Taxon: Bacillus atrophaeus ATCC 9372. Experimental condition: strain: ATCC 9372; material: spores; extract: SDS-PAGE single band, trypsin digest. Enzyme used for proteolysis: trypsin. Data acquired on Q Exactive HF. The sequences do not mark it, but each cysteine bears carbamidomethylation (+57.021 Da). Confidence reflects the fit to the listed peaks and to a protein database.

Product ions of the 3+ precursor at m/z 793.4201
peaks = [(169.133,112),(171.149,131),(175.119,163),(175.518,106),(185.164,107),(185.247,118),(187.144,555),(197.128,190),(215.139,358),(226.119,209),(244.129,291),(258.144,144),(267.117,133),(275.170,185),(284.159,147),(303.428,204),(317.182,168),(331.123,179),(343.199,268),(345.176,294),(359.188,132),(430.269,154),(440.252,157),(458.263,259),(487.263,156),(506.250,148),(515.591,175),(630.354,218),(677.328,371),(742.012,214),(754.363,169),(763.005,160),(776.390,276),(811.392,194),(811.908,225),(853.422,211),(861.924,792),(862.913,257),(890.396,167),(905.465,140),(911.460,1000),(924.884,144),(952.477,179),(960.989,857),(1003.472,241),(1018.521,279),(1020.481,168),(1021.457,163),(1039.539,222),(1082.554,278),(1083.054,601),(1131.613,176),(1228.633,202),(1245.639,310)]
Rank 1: LTSGVVVTNDFNLNKVCELQK (99%)
Formula: C103H172N28O34S | Monoisotopic mass: 2377.2311 Da | Share of listed intensity explained: 68% | Cleavages seen: 12 of 20 | Protein: PilT domain-containing protein (BATR1942_19055, A0ABM5M3J4) | Residues: 259-279 | Observed mass: 2377.238 Da | Stretches of unproven order: L1-T2, S3-G4, N9-F11, N14-K15, C17-L19, Q20-K21
Peak labels: [(275.170, "y2"), (677.328, "y5"), (776.390, "y6"), (1018.521, "y8"), (1131.613, "y9"), (1245.639, "y10"), (811.392, "y13^2+"), (861.924, "y14^2+"), (911.460, "y15^2+"), (960.989, "y16^2+"), (1082.554, "y19^2+"), (215.139, "b2"), (359.188, "b4"), (458.263, "b5"), (258.144, "y2-17"), (1228.633, "y10-17"), (853.422, "y14-17^2+"), (952.477, "y16-17^2+"), (197.128, "b2-18"), (284.159, "b3-18"), (440.252, "b5-18"), (187.144, "a2"), (226.119, "int(SGV-18)"), (244.129, "int(SGV)"), (331.123, "int(TND)"), (343.199, "int(SGVV)"), (345.176, "int(TSGV)"), (1083.054, "y19^2+ isotope")]